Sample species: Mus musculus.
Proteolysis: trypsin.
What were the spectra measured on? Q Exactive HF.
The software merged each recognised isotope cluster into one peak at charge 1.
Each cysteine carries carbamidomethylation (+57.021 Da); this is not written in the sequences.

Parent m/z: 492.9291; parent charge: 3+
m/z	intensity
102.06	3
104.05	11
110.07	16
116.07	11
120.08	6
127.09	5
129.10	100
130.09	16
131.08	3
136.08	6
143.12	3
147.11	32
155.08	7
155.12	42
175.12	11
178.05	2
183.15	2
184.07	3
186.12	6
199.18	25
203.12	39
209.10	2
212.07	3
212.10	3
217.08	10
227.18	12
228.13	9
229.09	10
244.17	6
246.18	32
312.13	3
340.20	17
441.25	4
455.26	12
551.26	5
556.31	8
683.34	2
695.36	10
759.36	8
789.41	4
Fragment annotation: y1-H2O = 129.10; a2 = 203.12; y1 = 147.11; y2 = 246.18; y1-NH3 = 130.09; imm(M) = 104.05; y7 = 789.41; imm(E) = 102.06
Peptide call: VMSEIKKENGDVK
Probability: 90%
Modified residues: none
Theoretical neutral mass: 1475.7654 Da
Share of listed intensity explained: 46%
Cleavages seen: 3 of 12
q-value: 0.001
From protein: Round spermatid basic protein 1-like (Rsbn1l, D3Z0K6)
Species: Mus musculus
Neutral mass: 1475.765 Da